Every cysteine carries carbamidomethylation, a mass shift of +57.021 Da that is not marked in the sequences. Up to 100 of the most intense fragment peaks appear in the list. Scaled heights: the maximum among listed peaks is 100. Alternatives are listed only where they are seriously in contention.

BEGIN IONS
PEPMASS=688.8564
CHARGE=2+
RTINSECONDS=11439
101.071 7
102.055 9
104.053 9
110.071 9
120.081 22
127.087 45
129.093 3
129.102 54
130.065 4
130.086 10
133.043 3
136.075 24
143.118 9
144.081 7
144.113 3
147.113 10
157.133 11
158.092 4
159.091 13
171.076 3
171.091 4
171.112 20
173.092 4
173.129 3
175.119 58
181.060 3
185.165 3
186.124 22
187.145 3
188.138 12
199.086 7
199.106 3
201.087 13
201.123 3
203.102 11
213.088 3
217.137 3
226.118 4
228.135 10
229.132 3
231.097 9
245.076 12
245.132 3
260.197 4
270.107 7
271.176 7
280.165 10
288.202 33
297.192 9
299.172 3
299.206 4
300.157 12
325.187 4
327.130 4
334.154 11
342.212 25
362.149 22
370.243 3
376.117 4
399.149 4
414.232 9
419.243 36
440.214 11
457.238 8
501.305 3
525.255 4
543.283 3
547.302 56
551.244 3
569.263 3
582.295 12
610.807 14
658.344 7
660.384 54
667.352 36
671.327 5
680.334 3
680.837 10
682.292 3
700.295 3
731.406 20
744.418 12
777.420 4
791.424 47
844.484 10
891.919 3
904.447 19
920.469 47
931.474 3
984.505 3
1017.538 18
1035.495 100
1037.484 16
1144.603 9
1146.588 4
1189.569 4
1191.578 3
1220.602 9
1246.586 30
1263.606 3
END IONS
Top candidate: [Carbamyl]-IGKDEMLQMIR
Confidence: confident, 99%
Other contenders: none found
Modifications: carbamylation on the N-terminus; Calculated mass: 1375.6952 Da; Precursor error: +2.2 ppm; Matched intensity: 51%; Bonds covered: 10 of 10; Protein match: SWI/SNF-related matrix-associated actin-dependent regulator of chromatin subfamily A member 5 (SMARCA5, O60264); Taxon: Homo sapiens; Residues the ladder does not order: none
Interpreted peaks:
immonium Q	101.071
immonium E	102.055
immonium M	104.053
a1	129.102
y1-NH3	158.092
y1	175.119
a2	186.124
internal ML-CO	217.137
internal DE	245.076
internal ML	245.132
y2-NH3	271.176
y2	288.202
b3-NH3	325.187
b3	342.212
internal DEM	376.117
y3	419.243
b4-NH3	440.214
b4	457.238
y4	547.302
y9^2	582.295
y10^2	610.807
y5	660.384
precursor-NH3^2	680.334
b6-NH3	700.295
y6	791.424
y7	920.469
y8	1035.495
y10	1220.602

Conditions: Source organism: Homo sapiens. Sample details: strain: LoVo. The peptides come from proteins digested with trypsin. The spectra were recorded with HCD fragmentation.